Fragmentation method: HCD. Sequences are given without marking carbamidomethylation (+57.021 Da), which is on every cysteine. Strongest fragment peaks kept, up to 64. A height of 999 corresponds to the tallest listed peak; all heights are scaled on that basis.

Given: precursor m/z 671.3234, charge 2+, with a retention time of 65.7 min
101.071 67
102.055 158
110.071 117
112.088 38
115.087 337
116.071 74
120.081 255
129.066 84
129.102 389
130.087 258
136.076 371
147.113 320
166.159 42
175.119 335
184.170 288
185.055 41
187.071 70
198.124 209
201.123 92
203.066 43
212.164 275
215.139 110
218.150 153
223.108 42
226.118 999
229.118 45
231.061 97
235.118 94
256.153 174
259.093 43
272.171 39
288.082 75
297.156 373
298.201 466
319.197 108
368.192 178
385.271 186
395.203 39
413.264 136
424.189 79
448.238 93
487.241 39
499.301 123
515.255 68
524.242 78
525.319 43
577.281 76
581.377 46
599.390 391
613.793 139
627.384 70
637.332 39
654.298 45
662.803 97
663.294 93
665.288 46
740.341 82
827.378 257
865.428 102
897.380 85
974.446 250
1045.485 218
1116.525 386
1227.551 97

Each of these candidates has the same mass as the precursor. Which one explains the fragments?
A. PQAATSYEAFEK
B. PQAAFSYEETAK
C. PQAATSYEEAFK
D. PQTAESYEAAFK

(B)

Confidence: 99%
Ion assignments:
226.118: b2
129.102: y1-H2O
1116.525: y10
297.156: b3
136.076: immonium Y
147.113: y1
130.087: y1-NH3
827.378: y7
120.081: immonium F
974.446: y8
1045.485: y9
198.124: a2
368.192: b4
102.055: immonium E
218.150: y2
613.793: y11-H2O++
319.197: y3
662.803: parent-NH3++
1227.551: y11-NH3
448.238: y4
201.123: y2-NH3
740.341: y6
577.281: y5
515.255: b5
101.071: immonium Q
259.093: EE internal